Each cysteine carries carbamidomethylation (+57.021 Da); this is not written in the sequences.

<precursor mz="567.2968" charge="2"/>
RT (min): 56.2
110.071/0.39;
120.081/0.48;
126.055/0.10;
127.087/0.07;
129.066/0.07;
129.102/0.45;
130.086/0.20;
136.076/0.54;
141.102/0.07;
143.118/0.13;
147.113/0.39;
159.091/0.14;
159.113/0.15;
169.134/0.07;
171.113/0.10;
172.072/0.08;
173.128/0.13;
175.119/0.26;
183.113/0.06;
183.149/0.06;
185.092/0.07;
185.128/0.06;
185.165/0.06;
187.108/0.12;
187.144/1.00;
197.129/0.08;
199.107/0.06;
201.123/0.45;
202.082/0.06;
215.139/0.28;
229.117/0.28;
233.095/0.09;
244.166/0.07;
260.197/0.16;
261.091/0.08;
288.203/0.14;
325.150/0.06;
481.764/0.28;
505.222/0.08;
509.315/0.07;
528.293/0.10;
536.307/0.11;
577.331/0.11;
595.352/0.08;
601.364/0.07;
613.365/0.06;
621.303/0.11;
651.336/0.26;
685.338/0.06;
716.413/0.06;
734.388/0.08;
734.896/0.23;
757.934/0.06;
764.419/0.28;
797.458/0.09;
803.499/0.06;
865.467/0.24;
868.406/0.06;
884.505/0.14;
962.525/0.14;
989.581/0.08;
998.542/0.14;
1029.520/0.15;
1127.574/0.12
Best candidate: NGPTLDEFLK
P(correct): 99%
Chemical formula: C51H80N12O17
Error: +2.3 ppm
Share of listed intensity explained: 29%
Backbone bonds with an ion: 7 of 9
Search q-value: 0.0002
Precursor neutral mass: 1132.579 Da
Explained peaks: 120.081 (imm F), 129.102 (y_1-H2O), 147.113 (y_1), 764.419 (y_6), 481.764 (y_8²⁺), 651.336 (y_5), 865.467 (y_7), 130.086 (y_1-NH3), 260.197 (y_2), 962.525 (y_8), 536.307 (y_4), 172.072 (b_2)

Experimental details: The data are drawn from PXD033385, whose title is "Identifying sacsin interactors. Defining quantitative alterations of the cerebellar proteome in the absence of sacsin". Species listed for the study: Homo sapiens and Mus musculus. Sample details: strain: C57BL/6; material: cerebellum; genotype: Sacs knockout; extract: whole tissue lysate (8 M urea); method: Orbitrap Exploris 480. Enzyme used for proteolysis: trypsin. The method of fragmentation was HCD.